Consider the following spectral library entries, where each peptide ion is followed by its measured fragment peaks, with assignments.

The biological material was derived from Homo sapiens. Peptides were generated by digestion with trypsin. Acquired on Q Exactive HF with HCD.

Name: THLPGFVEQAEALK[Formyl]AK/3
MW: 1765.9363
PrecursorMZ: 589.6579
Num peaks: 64
127.088 13
129.103 25 y1-H2O
130.087 19 y1-NH3
136.076 21
143.118 39
147.113 24 y1
155.082 31
157.134 10
169.134 15
171.113 9
173.130 10
175.120 18
185.130 10
185.167 10
187.145 58
197.130 13
199.178 18
201.087 12
201.126 33 y2-NH3
215.140 29
218.152 14 y2
226.158 14
229.119 26
239.114 24 b2
240.100 9
243.135 16
254.152 13
352.198 35 b3
374.243 22 y3
378.735 32
487.328 12 y4
506.291 11
558.369 22 y5
559.350 8
571.316 8
581.356 15
592.328 15
598.328 11
625.343 11
635.341 12 b6-H2O
653.339 45 b6
655.329 9
669.389 8 y6-H2O
673.333 9
687.408 26 y6
706.396 13
752.416 33 b7
756.462 100
758.445 32 y7
768.396 10
830.455 11
835.443 20
836.407 25
837.423 14
869.482 12 y8-NH3
878.443 8
881.465 14 b8
886.497 13 y8
929.539 8
934.506 14
935.483 21
962.511 22
1009.619 19
1015.550 9 y9
Assignment confidence: very likely